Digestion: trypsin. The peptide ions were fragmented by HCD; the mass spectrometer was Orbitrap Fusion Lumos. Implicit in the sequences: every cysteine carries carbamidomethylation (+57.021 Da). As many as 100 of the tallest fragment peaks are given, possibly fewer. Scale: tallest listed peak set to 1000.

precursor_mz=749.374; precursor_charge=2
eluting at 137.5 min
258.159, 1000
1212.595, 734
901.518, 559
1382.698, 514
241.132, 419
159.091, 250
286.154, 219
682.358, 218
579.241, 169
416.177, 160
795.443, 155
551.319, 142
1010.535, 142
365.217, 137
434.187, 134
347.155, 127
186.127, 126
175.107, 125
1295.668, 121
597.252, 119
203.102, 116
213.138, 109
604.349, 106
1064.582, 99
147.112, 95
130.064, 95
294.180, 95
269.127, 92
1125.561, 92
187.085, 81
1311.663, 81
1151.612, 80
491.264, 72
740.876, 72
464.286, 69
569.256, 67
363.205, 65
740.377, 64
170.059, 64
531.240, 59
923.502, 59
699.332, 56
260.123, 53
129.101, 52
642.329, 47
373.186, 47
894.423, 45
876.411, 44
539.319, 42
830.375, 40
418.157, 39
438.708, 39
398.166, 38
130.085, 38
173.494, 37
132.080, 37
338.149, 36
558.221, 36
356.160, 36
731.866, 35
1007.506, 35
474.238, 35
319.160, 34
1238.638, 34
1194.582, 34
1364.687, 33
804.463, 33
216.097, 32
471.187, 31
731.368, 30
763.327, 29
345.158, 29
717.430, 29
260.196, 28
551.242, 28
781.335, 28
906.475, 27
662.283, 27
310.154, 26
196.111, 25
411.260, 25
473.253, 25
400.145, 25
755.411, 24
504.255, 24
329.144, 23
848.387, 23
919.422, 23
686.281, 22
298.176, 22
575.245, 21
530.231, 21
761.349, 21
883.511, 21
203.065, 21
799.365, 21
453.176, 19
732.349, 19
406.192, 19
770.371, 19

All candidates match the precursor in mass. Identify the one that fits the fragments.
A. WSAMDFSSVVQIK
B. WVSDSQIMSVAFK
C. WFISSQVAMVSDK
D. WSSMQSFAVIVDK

WVSDSQIMSVAFK, choice B.

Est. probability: 0.99
What each peak is:
y1	147.112
y2	294.180
y3	365.217
y4	464.286
y5	551.319
y6	682.358
y7	795.443
y8	923.502
y9	1010.535
y10	1125.561
y11	1212.595
y12	1311.663
b2	286.154
b3	373.186
b5	575.245
y1-H2O	129.101
y1-NH3	130.085
y8-NH3	906.475
y11-H2O	1194.582
b6-NH3	686.281
b7-NH3	799.365
a2	258.159
internal SD	203.065
internal SQ	216.097
internal SDSQ	418.157
W immonium	159.091